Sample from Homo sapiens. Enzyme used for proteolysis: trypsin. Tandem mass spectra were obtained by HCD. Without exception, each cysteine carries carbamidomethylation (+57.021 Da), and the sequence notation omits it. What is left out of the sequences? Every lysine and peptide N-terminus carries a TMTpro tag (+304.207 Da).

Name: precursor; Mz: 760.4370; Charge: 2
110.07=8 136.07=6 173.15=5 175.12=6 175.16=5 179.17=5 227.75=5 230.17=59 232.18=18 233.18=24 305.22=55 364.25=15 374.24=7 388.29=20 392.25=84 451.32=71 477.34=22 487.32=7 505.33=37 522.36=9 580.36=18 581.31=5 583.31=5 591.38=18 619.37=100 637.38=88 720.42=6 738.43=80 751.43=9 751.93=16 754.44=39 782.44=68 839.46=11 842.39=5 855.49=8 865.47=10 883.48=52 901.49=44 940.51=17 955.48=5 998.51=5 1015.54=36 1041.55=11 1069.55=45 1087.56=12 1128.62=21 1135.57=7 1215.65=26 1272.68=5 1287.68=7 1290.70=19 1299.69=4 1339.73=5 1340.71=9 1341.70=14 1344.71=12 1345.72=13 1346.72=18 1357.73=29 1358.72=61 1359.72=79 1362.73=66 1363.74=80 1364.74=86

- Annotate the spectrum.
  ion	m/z
y1 +K	451.32
y2 +E	580.36
y3 +G	637.38
y4 +T	738.43
y5 +Y	901.49
y6 +N	1015.54
y7 +L	1128.62
b1 +S	392.25
b2 +L	505.33
b3 +N	619.37
b4 +Y	782.44
b5 +T	883.48
b6 +G	940.51
b7 +E	1069.55
y4-H2O	720.42
y6-NH3	998.51
b2-H2O	487.32
b5-H2O	865.47
a1	364.25
a2	477.34
a3	591.38
a4	754.44
a5	855.49
a7	1041.55
p-H2O++	751.43
p-NH3++	751.93
imm Y	136.07
intact tag	305.22

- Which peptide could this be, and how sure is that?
  SLNYTGEK [0.99]

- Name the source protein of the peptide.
  Fanconi anemia group I protein (FANCI, Q9NVI1), residues 1222 to 1229.

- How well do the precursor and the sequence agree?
  m/z calculated: 760.4342. Resulting error: +3.6 ppm.

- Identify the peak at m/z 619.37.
  The ion b3 accounts for m/z 619.37: the first 3 residues (SLN), charge 1+.

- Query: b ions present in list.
  b1, b2, b3, b4, b5, b6 and b7.